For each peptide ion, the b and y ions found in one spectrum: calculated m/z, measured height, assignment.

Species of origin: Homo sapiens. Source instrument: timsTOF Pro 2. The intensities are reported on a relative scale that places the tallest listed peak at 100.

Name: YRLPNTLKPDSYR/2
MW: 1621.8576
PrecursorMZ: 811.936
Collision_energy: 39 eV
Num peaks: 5
338.1823 100 y2
425.2143 72 y3
637.2940 28 y5
1190.6165 33 y10
1198.6578 67 b10

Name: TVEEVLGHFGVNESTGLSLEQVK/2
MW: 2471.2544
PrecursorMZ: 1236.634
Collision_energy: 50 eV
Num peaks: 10
616.3665 12 y5
671.3610 29 b6
728.3825 32 b7
865.4414 12 b8
1012.5098 13 b9
1061.5837 26 y10
1069.5312 24 b10
1282.6426 14 b12
1304.6692 100 y12
1460.7592 74 y14

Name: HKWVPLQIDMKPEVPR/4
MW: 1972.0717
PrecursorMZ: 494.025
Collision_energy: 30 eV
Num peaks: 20
272.1717 17 y2
363.2189 7 y6(2+)
371.2401 55 y3
381.2265 18 b6(2+)
452.2405 20 b3
486.2526 6 y8(2+)
500.2827 16 y4
551.3089 16 b4
559.3113 7 b9(2+)
597.3355 100 y5
606.8239 12 y10(2+)
648.3616 10 b5
663.3659 3 y11(2+)
725.4304 13 y6
737.4054 9 b12(2+)
761.4265 24 y13(2+)
856.4709 7 y7
971.4979 10 y8
1084.5819 6 y9
1212.6405 6 y10

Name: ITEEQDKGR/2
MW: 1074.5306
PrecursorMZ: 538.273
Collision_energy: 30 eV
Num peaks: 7
215.1390 34 b2
344.1816 33 b3
473.2242 41 b4
475.2623 69 y4
601.2828 15 b5
861.4061 100 y7
962.4537 70 y8

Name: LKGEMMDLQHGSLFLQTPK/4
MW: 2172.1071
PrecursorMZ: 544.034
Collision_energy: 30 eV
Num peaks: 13
244.1656 77 y2
345.2133 51 y3
428.2504 28 b4
473.2718 72 y4
559.2908 32 b5
586.3559 72 y5
664.3103 58 b12(2+)
733.4243 79 y6
805.3583 27 b7
918.4423 100 b8
990.5619 26 y9
1046.5009 24 b9
1127.6207 11 y10

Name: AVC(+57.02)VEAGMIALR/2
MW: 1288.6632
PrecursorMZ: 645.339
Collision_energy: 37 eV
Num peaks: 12
288.2030 28 y2
331.1435 30 b3
430.2119 35 b4
472.3242 29 y4
559.2545 10 b5
603.3647 21 y5
630.2916 14 b6
660.3862 31 y6
731.4233 71 y7
860.4658 100 y8
959.5342 39 y9
1119.5649 17 y10

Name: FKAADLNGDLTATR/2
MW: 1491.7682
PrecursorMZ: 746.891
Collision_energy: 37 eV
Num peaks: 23
276.1666 58 y2
276.1707 50 b2
347.2037 79 y3
347.2078 14 b3
418.2449 37 b4
448.2514 37 y4
533.2719 62 b5
561.3355 71 y5
646.3559 7 b6
676.3624 44 y6
733.3839 44 y7
760.3988 24 b7
847.4268 20 y8
932.4472 25 b9
960.5109 18 y9
1045.5312 7 b10
1075.5378 24 y10
1146.5750 25 y11
1146.5790 54 b11
1217.6121 98 y12
1217.6161 100 b12
1318.6638 37 b13
1345.7070 7 y13